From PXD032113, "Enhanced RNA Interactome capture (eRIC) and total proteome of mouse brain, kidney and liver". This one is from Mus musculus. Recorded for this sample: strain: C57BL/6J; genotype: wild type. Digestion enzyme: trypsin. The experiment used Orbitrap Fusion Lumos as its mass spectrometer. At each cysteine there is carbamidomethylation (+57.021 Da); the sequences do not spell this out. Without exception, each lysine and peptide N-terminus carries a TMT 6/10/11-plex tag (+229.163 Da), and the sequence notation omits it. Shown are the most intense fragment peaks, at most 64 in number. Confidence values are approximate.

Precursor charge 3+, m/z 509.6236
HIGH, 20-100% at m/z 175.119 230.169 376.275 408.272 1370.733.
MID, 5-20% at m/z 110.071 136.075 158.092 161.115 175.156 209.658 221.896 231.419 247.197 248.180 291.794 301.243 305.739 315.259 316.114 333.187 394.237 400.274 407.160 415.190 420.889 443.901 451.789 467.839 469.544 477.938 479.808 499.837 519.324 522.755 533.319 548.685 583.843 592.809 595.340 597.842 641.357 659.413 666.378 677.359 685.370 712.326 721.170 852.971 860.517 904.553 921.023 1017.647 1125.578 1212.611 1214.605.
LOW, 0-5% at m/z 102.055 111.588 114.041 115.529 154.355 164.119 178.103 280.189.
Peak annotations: 175.119 is y1, 333.187 is y3, 712.326 is y6, 592.809 is y8(2+), 408.272 is b3(2+), 451.789 is b4(2+), 533.319 is b5(2+), 597.842 is b6(2+), 641.357 is b7(2+), 158.092 is y1-NH3, 315.259 is a1, 102.055 is imm(E), 136.075 is imm(Y), 230.169 is tag ion
Candidates, best first:
1. IKDSYESAR	very strong, 99%
Modified residues: only the fixed ones; Calculated monoisotopic mass: 1525.8506 Da; Mass error: -1.1 ppm; Matched intensity: 37%; Cleavages seen: 7 of 8; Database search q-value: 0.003